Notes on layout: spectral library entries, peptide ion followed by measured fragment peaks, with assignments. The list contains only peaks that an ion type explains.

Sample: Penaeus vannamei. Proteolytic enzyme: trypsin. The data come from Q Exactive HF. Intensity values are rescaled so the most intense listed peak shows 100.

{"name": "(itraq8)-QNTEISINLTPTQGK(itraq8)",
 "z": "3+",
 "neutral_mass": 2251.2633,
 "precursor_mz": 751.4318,
 "mz_array": [417.750, 433.267, 451.314, 468.274, 508.337, 547.313, 729.437, 777.404, 834.495, 890.483, 935.544, 959.501, 977.516, 1204.645],
 "intensity_array": [28, 22, 61, 13, 38, 13, 14, 48, 100, 27, 15, 32, 31, 17],
 "label": ["y5++", "b1", "y1", "y6++", "y2", "b2", "y11-H2O++", "b4", "y5", "b5", "y6", "b6-H2O", "b6", "b8"]}
Match probability: 99%

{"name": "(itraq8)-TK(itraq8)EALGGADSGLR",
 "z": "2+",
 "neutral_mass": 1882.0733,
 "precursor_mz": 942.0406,
 "mz_array": [175.119, 406.258, 432.256, 547.287, 675.345, 732.362, 739.417, 845.451, 916.489, 933.044, 967.601, 1045.524, 1451.833, 1477.834, 1577.854, 1578.874],
 "intensity_array": [34, 8, 100, 5, 5, 12, 6, 9, 19, 22, 10, 11, 18, 7, 7, 58],
 "label": ["y1", "b1", "y4", "y5", "y7", "y8", "y12++", "y9", "y10", "parent-H2O++", "b3", "y11", "b9", "y12", "b11-H2O", "b11-NH3"]}
Match probability: 99%